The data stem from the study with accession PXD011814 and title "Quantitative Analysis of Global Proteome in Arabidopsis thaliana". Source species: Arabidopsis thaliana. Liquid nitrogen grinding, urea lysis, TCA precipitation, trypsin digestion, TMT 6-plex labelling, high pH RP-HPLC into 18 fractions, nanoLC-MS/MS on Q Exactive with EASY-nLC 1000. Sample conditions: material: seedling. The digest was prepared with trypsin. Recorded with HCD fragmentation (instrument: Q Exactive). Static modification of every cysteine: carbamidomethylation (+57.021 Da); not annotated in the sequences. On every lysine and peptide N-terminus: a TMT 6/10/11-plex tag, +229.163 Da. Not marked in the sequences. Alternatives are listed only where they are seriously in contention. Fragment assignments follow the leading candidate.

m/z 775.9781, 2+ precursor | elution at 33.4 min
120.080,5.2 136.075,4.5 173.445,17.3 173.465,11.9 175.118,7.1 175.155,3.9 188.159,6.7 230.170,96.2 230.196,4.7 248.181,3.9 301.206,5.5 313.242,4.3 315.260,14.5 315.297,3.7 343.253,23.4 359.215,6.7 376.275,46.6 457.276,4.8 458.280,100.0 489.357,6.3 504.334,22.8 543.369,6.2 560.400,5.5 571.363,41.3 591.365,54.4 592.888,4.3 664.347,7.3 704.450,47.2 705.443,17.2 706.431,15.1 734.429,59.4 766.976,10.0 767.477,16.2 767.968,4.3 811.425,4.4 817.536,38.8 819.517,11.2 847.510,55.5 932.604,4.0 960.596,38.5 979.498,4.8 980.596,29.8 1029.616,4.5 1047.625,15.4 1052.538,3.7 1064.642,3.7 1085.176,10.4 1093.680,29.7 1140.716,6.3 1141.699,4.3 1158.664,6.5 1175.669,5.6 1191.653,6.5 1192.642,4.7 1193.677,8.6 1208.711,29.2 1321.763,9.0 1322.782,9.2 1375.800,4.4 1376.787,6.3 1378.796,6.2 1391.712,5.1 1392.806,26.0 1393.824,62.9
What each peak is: [(458.280, "b2"), (230.170, "cleaved tag"), (734.429, "b4"), (847.510, "b5"), (591.365, "y3"), (704.450, "y4"), (376.275, "y1"), (571.363, "b3"), (817.536, "y5"), (960.596, "b6"), (980.596, "y6"), (1093.680, "y7"), (1208.711, "y8"), (343.253, "b1"), (504.334, "y2"), (767.477, "prec-18^2 13C"), (1047.625, "b7"), (706.431, "a4"), (315.260, "a1"), (819.517, "a5"), (766.976, "prec-18^2"), (1158.664, "b8-17"), (543.369, "a3"), (136.075, "imm(Y)"), (1029.616, "b7-18"), (932.604, "a6")]
Call: LDLYLLSQK (0.99)
Mods: only the fixed ones | Formula: C67[13C]8H125N13[15N]2O19 | Bonds covered: 8 of 8 | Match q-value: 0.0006 | Measured neutral mass: 1549.942 Da